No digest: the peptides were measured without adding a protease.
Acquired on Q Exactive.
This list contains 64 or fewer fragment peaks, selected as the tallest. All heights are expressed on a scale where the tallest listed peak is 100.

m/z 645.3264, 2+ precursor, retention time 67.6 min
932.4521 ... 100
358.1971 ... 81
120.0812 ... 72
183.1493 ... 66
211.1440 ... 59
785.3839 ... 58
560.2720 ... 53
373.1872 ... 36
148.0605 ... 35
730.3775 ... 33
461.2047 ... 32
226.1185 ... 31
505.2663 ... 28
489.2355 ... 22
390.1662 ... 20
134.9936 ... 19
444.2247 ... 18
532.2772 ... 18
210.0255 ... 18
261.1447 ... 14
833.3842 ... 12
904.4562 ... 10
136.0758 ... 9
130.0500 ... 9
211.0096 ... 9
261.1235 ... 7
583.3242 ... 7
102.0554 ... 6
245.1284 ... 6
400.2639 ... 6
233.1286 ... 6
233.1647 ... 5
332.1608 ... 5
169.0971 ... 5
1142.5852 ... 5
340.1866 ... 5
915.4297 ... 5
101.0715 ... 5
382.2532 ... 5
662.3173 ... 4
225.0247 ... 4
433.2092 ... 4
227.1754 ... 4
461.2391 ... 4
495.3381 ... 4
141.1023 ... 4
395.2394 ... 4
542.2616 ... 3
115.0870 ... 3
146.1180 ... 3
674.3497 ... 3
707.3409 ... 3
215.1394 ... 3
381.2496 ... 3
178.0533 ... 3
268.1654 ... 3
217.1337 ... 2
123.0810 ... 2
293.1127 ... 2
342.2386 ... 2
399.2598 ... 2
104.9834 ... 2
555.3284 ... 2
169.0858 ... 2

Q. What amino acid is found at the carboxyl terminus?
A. Glutamate, E.

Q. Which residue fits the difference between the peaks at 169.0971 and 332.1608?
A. The residue mass of tyrosine (Y) is 163.0633, which matches the gap of 163.0637.

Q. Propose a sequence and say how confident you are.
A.
* APYEVPQFPIE: 99%

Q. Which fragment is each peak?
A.
m/z 932.4521: b8
m/z 358.1971: y3
m/z 120.0812: F immonium
m/z 183.1493: internal-PI-CO
m/z 211.1440: internal-PI
m/z 785.3839: b7
m/z 560.2720: b5
m/z 373.1872: internal-PQF
m/z 148.0605: y1
m/z 730.3775: y6
m/z 461.2047: b4
m/z 226.1185: internal-PQ
m/z 505.2663: y4
m/z 489.2355: internal-PYEV
m/z 390.1662: internal-PYE
m/z 532.2772: a5
m/z 261.1447: y2
m/z 904.4562: a8
m/z 136.0758: Y immonium
m/z 130.0500: y1-H2O
m/z 261.1235: internal-PY
m/z 583.3242: internal-PQFPI
m/z 102.0554: E immonium
m/z 245.1284: internal-FP
m/z 233.1286: internal-PY-CO
m/z 332.1608: b3
m/z 169.0971: b2
m/z 1142.5852: b10
m/z 340.1866: y3-H2O
m/z 915.4297: b8-NH3
m/z 101.0715: Q immonium
m/z 433.2092: a4
m/z 141.1023: a2
m/z 542.2616: b5-H2O
m/z 217.1337: internal-FP-CO
m/z 293.1127: internal-YE

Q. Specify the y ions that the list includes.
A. y1, y2, y3, y4 and y6.

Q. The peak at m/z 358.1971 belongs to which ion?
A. m/z 358.1971, ion y3, the last 3 residues (PIE), charge 1+.

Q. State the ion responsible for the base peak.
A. That's b8 at m/z 932.4521, in other words the first 8 residues (APYEVPQF), charge 1+.